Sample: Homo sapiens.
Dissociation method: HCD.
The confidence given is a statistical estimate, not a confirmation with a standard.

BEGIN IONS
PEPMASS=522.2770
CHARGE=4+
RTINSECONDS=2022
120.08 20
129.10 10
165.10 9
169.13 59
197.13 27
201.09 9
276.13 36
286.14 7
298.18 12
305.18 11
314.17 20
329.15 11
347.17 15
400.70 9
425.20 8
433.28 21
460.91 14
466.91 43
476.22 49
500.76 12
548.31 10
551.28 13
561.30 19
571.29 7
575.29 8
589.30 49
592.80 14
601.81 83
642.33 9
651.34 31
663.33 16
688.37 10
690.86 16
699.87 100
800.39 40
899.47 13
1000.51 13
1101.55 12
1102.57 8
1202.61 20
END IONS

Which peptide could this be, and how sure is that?
* FQAEIVPVTTTVHDDKGTK, 99%

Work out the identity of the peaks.
imm F (120.08) | y_1-H2O (129.10) | int VP-CO (169.13) | int VP (197.13) | int AE (201.09) | b_2 (276.13) | int PVT (298.18) | y_3 (305.18) | int AEI (314.17) | int QAE (329.15) | b_3 (347.17) | y_7++ (400.70) | y_4 (433.28) | y_13+++ (466.91) | b_4 (476.22) | y_9++ (500.76) | y_5 (548.31) | y_10++ (551.28) | a_5 (561.30) | b_5-H2O (571.29) | b_5 (589.30) | y_11-H2O++ (592.80) | y_11++ (601.81) | y_12-H2O++ (642.33) | y_12++ (651.34) | y_6 (663.33) | b_6 (688.37) | y_13-H2O++ (690.86) | y_13++ (699.87) | y_7 (800.39) | y_8 (899.47) | y_9 (1000.51) | y_10 (1101.55) | y_11 (1202.61)